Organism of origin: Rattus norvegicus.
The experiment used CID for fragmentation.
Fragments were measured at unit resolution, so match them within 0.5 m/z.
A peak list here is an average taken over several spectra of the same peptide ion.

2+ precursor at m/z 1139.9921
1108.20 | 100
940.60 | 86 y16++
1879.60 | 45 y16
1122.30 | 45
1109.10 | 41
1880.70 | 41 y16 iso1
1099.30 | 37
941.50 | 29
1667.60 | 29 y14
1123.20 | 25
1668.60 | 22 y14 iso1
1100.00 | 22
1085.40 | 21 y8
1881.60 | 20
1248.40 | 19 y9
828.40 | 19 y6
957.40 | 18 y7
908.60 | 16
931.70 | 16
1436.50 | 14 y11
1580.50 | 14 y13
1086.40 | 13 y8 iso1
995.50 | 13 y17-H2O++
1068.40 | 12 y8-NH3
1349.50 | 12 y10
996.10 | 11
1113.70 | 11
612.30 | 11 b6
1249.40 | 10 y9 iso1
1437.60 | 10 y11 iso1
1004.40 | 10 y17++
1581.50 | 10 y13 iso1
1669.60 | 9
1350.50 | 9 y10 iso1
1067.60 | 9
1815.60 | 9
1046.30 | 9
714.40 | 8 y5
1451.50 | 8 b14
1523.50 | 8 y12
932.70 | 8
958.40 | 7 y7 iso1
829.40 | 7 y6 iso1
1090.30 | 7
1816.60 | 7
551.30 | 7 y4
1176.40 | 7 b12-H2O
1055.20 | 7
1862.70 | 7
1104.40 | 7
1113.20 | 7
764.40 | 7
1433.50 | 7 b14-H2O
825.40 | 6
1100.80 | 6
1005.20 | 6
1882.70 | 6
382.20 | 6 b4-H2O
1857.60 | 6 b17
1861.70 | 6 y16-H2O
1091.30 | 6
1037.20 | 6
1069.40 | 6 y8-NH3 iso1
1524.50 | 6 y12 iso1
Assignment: LGTQPDSGSSTYQENYEQM(+15.99)K, confident, 99%
Elemental formula: C94H143N25O39S